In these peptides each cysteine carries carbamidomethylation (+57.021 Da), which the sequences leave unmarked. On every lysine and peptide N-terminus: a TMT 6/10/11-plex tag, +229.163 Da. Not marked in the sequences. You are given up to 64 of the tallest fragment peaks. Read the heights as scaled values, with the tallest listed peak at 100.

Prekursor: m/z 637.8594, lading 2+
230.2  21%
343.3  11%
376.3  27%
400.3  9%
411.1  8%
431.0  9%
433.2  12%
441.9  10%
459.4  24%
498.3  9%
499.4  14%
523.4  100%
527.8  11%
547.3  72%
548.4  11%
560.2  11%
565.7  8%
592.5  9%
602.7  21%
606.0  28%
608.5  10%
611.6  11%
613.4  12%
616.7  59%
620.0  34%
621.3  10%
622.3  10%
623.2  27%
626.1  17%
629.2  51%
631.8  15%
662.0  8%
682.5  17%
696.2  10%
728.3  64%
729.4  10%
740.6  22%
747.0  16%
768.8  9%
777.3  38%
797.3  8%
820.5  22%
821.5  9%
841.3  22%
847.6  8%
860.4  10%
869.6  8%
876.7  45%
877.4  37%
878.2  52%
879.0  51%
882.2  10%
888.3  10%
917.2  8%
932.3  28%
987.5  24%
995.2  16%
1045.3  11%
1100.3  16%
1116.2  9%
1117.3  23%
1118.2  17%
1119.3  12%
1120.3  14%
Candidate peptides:
- LGVNDCVLR [0.99]
Mods: only the fixed ones
Formula: C51[13C]4H96N15[15N]O16S
Theoretical neutral mass: 1273.7015 Da
Precursor error: +2.1 ppm
Cleavages seen: 7 of 8
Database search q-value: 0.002
From protein: Disks large homolog 3 (DLG3, Q92796)
Protein positions: 177-185
Organism: Homo sapiens
Residues the ladder does not order: L8-R9
Labelled peaks:
547.3 → y4
932.3 → y8
343.3 → b1
400.3 → b2
499.4 → b3
613.4 → b4
728.3 → b5
888.3 → b6
987.5 → b7
629.2 → prec-H2O^2+
548.4 → y4 iso1
729.4 → b5 iso1

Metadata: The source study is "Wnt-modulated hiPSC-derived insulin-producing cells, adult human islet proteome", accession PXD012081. The sample was obtained from Homo sapiens. Protease used: trypsin. Mass spectrometer Orbitrap Fusion, fragmentation CID. Fragments were measured at unit resolution, so match them within 0.5 m/z.